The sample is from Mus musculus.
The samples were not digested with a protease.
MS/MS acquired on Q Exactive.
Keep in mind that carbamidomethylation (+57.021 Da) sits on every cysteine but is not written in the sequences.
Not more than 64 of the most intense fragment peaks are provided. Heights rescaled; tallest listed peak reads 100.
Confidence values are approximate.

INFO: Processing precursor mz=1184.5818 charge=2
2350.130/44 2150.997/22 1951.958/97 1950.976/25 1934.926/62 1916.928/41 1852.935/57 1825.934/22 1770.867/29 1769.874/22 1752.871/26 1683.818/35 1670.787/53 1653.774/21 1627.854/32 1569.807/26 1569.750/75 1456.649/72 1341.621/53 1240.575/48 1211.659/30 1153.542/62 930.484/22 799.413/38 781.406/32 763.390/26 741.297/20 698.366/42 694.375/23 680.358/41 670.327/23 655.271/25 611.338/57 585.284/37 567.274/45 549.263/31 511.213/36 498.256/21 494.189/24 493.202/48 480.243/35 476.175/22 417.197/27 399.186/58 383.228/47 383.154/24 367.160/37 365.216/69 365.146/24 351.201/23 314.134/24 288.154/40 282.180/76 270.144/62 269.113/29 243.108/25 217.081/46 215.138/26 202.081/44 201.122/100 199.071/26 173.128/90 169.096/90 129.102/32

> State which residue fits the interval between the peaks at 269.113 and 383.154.
Observed difference: 114.041. Matching residue: asparagine (N). Residue mass: 114.043.

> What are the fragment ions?
269.113 is y2, 383.154 is y3, 511.213 is y4, 741.297 is y6, 1153.542 is y10, 1240.575 is y11, 1341.621 is y12, 1456.649 is y13, 1569.750 is y14, 1670.787 is y15, 1951.958 is y18, 201.122 is b2, 288.154 is b3, 417.197 is b4, 585.284 is b6, 698.366 is b7, 799.413 is b8, 1627.854 is b16, 365.146 is y3-H2O, 493.202 is y4-H2O, 494.189 is y4-NH3, 1934.926 is y18-NH3, 2150.997 is y20-NH3, 270.144 is b3-H2O, 399.186 is b4-H2O, 567.274 is b6-H2O, 680.358 is b7-H2O, 781.406 is b8-H2O, 173.128 is a2, 169.096 is internal-PA, 199.071 is internal-SE-H2O, 202.081 is internal-NS, 215.138 is internal-LT, 217.081 is internal-SE, 243.108 is internal-QN, 282.180 is internal-PAL, 314.134 is internal-SEP, 383.228 is internal-PALT, 611.338 is internal-PALTLD

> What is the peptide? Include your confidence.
{"SLSEPALTLDTSGKNLTEQNSY": "99%"}

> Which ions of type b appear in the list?
b2, b3, b4, b6, b7, b8 and b16.

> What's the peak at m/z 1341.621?
The ion y12 gives the peak at m/z 1341.621; it corresponds to the last 12 residues (TSGKNLTEQNSY), charge 1+.

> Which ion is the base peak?
The annotation at m/z 201.122 is b2, which stands for the first 2 residues (SL), charge 1+.